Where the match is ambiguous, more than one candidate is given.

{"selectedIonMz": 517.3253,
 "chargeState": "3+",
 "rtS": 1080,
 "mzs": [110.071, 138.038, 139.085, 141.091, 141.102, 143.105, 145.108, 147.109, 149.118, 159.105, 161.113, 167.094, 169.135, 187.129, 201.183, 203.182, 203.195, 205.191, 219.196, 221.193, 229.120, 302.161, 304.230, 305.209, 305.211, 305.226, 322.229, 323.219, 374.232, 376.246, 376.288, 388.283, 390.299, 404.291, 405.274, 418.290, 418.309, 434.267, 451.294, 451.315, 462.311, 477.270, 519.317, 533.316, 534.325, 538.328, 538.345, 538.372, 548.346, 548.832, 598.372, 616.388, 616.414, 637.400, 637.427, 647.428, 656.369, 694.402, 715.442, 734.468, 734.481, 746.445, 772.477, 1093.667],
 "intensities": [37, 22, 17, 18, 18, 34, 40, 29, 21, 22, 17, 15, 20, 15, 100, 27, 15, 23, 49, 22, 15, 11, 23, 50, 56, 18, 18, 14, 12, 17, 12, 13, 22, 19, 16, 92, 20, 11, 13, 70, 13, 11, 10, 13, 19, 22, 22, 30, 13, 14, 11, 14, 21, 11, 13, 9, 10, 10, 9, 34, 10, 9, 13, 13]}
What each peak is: whole tag at 305.21, a1 at 390.30, b1 at 418.29, y1 at 451.32, y2 at 538.35, b3-H2O at 598.37, b3 at 616.39, y3 at 637.43, y4 at 734.47
Candidate: (itraq8)-LPTVTPVSK(itraq8)
Est. probability: 99%
Mods: an iTRAQ 8-plex tag on the N-terminus and an iTRAQ 8-plex tag on K9
Formula: C57[13C]14H124N16[15N]2O19
Mass error: -10.3 ppm
Matched intensity: 23%
Source protein: AAA+ ATPase domain-containing protein (Ahy_A06g027839, A0A445CPZ1)
Protein's organism: Arachis hypogaea
Precursor neutral mass: 1548.954 Da

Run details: The analysed material came from Arachis hypogaea. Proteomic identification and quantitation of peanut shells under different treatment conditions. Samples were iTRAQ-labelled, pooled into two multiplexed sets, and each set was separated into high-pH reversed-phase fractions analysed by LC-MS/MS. Experimental condition: run type: fraction series; material: shell; extract: high-pH reversed-phase peptide fraction; itraq channels: mixed treatment conditions. Proteins were proteolysed with trypsin. Source instrument: TripleTOF 5600.